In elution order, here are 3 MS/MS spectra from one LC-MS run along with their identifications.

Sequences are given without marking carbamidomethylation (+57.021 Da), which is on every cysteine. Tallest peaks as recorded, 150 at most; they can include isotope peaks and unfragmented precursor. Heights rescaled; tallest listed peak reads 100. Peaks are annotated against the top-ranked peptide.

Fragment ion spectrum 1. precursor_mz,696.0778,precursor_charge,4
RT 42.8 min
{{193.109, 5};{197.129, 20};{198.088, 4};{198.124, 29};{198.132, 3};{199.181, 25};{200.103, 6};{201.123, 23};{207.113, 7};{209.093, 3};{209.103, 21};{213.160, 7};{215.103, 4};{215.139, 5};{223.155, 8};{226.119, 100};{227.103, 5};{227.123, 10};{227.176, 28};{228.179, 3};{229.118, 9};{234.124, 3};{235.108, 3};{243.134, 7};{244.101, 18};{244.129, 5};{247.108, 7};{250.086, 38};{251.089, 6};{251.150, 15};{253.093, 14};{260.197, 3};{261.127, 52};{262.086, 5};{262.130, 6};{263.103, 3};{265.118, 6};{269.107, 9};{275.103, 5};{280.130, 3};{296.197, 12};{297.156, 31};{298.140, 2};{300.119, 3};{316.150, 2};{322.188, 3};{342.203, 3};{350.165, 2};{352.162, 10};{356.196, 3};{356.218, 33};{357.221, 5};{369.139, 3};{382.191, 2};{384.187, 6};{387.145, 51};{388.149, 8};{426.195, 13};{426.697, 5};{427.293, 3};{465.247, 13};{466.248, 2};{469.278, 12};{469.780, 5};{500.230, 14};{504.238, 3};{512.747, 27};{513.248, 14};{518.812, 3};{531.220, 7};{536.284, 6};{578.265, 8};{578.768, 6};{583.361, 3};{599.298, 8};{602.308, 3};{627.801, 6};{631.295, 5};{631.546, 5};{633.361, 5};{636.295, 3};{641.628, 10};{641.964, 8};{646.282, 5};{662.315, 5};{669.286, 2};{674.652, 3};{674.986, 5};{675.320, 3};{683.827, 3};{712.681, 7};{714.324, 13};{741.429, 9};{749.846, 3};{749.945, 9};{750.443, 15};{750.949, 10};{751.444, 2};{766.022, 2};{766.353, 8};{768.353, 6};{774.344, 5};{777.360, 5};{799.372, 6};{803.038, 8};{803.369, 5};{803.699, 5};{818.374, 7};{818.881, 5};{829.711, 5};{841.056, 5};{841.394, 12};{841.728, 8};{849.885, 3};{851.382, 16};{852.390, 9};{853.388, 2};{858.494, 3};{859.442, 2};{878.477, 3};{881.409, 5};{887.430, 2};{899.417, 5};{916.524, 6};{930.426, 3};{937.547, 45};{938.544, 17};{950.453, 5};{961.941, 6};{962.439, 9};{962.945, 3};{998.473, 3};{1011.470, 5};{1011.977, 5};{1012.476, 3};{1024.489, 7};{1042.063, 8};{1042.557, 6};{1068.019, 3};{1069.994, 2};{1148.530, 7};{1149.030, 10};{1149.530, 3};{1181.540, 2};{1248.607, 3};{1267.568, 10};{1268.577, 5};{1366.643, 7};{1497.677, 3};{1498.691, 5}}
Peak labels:
- y2, 250.086
- y3, 387.145
- y4, 500.230
- y5, 599.298
- y6, 714.324
- y7, 851.382
- y7++, 426.195
- y8, 950.453
- y11, 1267.568
- y12, 1366.643
- y12++, 683.827
- y13, 1497.677
- y20++, 1148.530
- y20+++, 766.022
- y22+++, 841.056
- b2, 261.127
- b2-CH4SO, 197.129
- b7-NH3, 774.344
- internal PQA, 297.156
- internal VSE-H2O, 298.140
- internal VSE, 316.150
- internal LHA, 322.188
- internal VHD, 352.162
- internal LHM, 382.191
- internal PQAS, 384.187
- internal HDVL, 465.247
- internal PQASFD, 646.282
- b2-CH4SO isotope, 198.132
- y2 isotope, 251.089
- b2 isotope, 262.130
- y3 isotope, 388.149
- y7++ isotope, 426.697
- internal HDVL isotope, 466.248
- y22+++ isotope, 841.394
- y22+++ 2nd isotope, 841.728
- y7 isotope, 852.390
- y7 2nd isotope, 853.388
- y20++ isotope, 1149.030
- y20++ 2nd isotope, 1149.530
- y11 isotope, 1268.577
Match: IM[Oxidation]PQASFDQLHMVSETVHDVLHAC
Estimated probability: 90%
Elemental formula: C119H185N33O38S3 | Calculated mass: 2780.2720 Da | Precursor mass error: +3.6 ppm | Intensity explained: 32% | Cleavages seen: 12 of 23 | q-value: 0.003 | Measured neutral mass: 2780.282 Da | Peptide ends: one end was not made by the enzyme

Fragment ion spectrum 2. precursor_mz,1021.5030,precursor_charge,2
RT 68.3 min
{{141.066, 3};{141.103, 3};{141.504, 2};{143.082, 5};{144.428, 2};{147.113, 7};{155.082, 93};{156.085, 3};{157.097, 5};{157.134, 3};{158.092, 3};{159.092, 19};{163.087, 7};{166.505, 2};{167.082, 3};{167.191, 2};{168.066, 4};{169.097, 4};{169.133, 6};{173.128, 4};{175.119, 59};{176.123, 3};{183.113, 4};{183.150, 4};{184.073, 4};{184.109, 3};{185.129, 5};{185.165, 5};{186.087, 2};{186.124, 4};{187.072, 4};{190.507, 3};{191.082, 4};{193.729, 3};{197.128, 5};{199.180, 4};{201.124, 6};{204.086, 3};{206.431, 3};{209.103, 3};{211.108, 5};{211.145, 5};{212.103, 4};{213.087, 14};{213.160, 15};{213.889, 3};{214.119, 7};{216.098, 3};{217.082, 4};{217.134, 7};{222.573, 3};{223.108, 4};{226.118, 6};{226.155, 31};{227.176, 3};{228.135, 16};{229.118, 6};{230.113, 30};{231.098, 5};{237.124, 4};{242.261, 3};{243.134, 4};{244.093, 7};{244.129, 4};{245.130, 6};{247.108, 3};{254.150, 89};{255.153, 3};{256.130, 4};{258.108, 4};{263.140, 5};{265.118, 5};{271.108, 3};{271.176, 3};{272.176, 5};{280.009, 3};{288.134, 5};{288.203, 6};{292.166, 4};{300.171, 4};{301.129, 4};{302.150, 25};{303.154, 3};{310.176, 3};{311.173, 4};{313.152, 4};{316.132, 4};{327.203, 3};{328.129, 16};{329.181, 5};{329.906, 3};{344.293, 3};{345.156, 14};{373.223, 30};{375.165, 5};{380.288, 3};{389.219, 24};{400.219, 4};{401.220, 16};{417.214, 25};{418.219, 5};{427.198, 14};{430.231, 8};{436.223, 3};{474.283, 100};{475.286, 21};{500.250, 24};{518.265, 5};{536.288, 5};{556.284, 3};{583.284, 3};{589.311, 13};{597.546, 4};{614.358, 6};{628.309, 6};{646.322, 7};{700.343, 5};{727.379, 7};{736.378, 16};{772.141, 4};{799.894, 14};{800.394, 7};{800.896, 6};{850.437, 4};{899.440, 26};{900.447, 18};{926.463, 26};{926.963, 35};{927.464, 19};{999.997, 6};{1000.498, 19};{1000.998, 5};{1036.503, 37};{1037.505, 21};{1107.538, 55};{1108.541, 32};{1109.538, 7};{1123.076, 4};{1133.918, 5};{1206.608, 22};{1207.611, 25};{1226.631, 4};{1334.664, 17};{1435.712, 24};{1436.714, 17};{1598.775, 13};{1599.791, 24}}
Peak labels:
- y1, 175.119
- y2, 288.203
- y3, 474.283
- y4, 589.311
- y5, 736.378
- y6, 899.440
- y7, 1036.503
- y8, 1107.538
- y9, 1206.608
- y10, 1334.664
- y11, 1435.712
- y12, 1598.775
- y12++, 799.894
- y15++, 926.463
- b1, 191.082
- b2, 288.134
- b3, 345.156
- y1-NH3, 158.092
- y2-NH3, 271.176
- a1, 163.087
- internal PGV, 254.150
- internal TQV-H2O, 311.173
- internal TQV, 329.181
- internal TQVA, 400.219
- internal PGVY, 417.214
- internal PGVYT, 518.265
- internal PGVYTQ, 646.322
- Imm-W, 159.092
- y1 isotope, 176.123
- internal PGV isotope, 255.153
- internal PGVY isotope, 418.219
- y3 isotope, 475.286
- y12++ isotope, 800.394
- y12++ 2nd isotope, 800.896
- y6 isotope, 900.447
- y15++ isotope, 926.963
- y15++ 2nd isotope, 927.464
- y7 isotope, 1037.505
- y8 isotope, 1108.541
- y8 2nd isotope, 1109.538
- y9 isotope, 1207.611
- y11 isotope, 1436.714
- y12 isotope, 1599.791
Match: [Carbamyl]-FPGVYTQVAHYFDWIR
Estimated probability: 90%
Elemental formula: C99H132N24O24 | Calculated mass: 2040.9846 Da | Precursor mass error: +3.3 ppm | Intensity explained: 54% | Cleavages seen: 15 of 15 | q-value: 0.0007 | Measured neutral mass: 2040.991 Da

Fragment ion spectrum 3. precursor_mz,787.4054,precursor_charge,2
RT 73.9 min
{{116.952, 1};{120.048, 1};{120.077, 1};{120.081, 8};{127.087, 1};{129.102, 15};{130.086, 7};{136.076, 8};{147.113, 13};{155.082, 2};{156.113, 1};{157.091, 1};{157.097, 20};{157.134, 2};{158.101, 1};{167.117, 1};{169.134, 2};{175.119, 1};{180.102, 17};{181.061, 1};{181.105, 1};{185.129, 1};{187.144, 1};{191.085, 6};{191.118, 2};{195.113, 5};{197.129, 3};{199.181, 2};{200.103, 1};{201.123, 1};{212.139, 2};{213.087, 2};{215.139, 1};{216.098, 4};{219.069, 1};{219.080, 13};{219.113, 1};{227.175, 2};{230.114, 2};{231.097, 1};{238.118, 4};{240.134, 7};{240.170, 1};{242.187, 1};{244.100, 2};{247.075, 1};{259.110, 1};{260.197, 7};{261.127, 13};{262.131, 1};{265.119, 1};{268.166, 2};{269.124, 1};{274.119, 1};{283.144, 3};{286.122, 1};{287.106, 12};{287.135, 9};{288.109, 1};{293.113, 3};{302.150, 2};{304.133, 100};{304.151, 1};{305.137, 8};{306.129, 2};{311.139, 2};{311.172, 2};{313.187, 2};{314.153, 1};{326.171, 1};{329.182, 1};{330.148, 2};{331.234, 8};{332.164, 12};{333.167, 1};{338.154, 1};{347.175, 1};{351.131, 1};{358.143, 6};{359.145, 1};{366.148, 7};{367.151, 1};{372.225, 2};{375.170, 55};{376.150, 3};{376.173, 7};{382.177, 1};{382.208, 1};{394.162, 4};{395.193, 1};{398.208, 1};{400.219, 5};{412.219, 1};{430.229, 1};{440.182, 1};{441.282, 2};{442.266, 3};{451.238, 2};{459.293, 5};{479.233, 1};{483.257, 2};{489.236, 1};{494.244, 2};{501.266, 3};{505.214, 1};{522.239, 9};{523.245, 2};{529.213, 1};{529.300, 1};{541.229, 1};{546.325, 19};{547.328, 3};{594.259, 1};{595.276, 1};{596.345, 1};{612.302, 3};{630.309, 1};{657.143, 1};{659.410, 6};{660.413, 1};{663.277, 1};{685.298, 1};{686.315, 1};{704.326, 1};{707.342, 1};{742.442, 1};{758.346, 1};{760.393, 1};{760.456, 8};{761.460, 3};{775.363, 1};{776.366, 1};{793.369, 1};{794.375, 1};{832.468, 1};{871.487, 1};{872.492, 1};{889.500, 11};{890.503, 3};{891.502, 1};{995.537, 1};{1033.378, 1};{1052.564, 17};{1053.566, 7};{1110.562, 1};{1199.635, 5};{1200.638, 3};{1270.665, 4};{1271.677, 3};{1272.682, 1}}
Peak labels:
- y1, 147.113
- y2, 260.197
- y3, 331.234
- y4, 459.293
- y5, 546.325
- y6, 659.410
- y7, 760.456
- y8, 889.500
- y9, 1052.564
- y10, 1199.635
- y11, 1270.665
- b1, 157.097
- b2, 304.133
- b3, 375.170
- b4, 522.239
- b5, 685.298
- y1-NH3, 130.086
- y2-H2O, 242.187
- y4-H2O, 441.282
- y4-NH3, 442.266
- y5-NH3, 529.300
- y7-H2O, 742.442
- y8-H2O, 871.487
- b2-CH4SO, 240.134
- b2-H2O, 286.122
- b3-CH4SO, 311.172
- a1, 129.102
- a3, 347.175
- a4, 494.244
- internal AI-CO, 157.134
- internal AI, 185.129
- internal TI-CO, 187.144
- internal M[Oxidation]A-CO, 191.085
- internal AF-CO, 191.118
- internal TI-H2O, 197.129
- internal QA, 200.103
- internal IS, 201.123
- internal ET-H2O, 213.087
- internal TI, 215.139
- internal SQ, 216.098
- internal M[Oxidation]A, 219.080
- internal AF, 219.113
- internal ET, 231.097
- internal YE-CO, 265.119
- internal SQA-H2O, 269.124
- internal FY-CO, 283.144
- internal SQA, 287.135
- internal YE, 293.113
- internal FY, 311.139
- internal QAI, 313.187
- internal ISQ, 329.182
- internal M[Oxidation]AF, 366.148
- internal YET-H2O, 376.150
- internal AFY, 382.177
- internal YET, 394.162
- internal ISQA, 400.219
- internal TISQ, 430.229
- internal FYE, 440.182
- internal M[Oxidation]AFY, 529.213
- internal FYET, 541.229
- Imm-F, 120.081
- Imm-Y, 136.076
- b1 isotope, 158.101
- b2 isotope, 305.137
- internal M[Oxidation]AF isotope, 367.151
- b3 isotope, 376.173
- b4 isotope, 523.245
- y5 isotope, 547.328
- y6 isotope, 660.413
- y7 isotope, 761.460
- y8-H2O isotope, 872.492
- y8 isotope, 890.503
- y8 2nd isotope, 891.502
- y9 isotope, 1053.566
- y10 isotope, 1200.638
- y11 isotope, 1271.677
- y11 2nd isotope, 1272.682
Match: [Carbamyl]-LM[Oxidation]AFYETISQAIK
Estimated probability: 85%
Elemental formula: C71H112N16O22S | Calculated mass: 1572.7858 Da | Precursor mass error: +6.6 ppm | Intensity explained: 77% | Cleavages seen: 12 of 12 | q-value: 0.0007 | Measured neutral mass: 1572.796 Da

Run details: Proteins were cut into peptides with trypsin. MS instrument: Q Exactive | fragmentation: HCD.